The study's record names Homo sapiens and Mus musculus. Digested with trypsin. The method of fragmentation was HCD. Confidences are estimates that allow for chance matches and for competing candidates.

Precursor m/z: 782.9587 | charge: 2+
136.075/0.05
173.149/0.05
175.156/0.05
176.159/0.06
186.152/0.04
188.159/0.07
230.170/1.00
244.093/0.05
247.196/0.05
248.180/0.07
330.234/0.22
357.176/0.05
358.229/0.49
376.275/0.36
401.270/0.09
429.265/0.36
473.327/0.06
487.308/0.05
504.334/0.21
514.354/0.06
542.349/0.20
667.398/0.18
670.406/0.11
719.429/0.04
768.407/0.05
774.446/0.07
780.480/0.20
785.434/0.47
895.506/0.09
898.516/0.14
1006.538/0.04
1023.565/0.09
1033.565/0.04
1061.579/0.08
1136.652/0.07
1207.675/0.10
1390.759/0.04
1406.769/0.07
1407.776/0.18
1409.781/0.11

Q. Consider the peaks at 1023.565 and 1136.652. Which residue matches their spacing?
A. Here the gap is 113.087, a match for leucine or isoleucine (L/I) with its residue mass of 113.084.

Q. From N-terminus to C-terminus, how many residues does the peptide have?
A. The peptide is 9 residues long.

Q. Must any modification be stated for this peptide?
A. Yep: a TMT 6/10/11-plex tag on the N-terminus and a TMT 6/10/11-plex tag on K9.

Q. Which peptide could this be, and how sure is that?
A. (tmt)-QALQDLYQK(tmt)
Probability: 99%
Next best: n/a

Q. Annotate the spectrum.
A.
- y1, 376.275
- y2, 504.334
- y3, 667.398
- y4, 780.480
- y5, 895.506
- y6, 1023.565
- y7, 1136.652
- b1, 358.229
- b2, 429.265
- b3, 542.349
- b4, 670.406
- b5, 785.434
- b6, 898.516
- b7, 1061.579
- y2-NH3, 487.308
- y6-NH3, 1006.538
- b5-NH3, 768.407
- a1, 330.234
- a2, 401.270
- a3, 514.354
- parent-NH3 2+, 774.446
- internal QD, 244.093
- internal LQD, 357.176
- immonium Y, 136.075
- tag ion, 230.170

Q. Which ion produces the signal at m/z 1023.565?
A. m/z 1023.565 is due to y6, that is, the last 6 residues (QDLYQK), charge 1+.

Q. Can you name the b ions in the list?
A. b1, b2, b3, b4, b5, b6 and b7.

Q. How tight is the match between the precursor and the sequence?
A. The calculated m/z comes out at 782.9586, for an error of +0.1 ppm.

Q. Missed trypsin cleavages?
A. Missed sites: 0.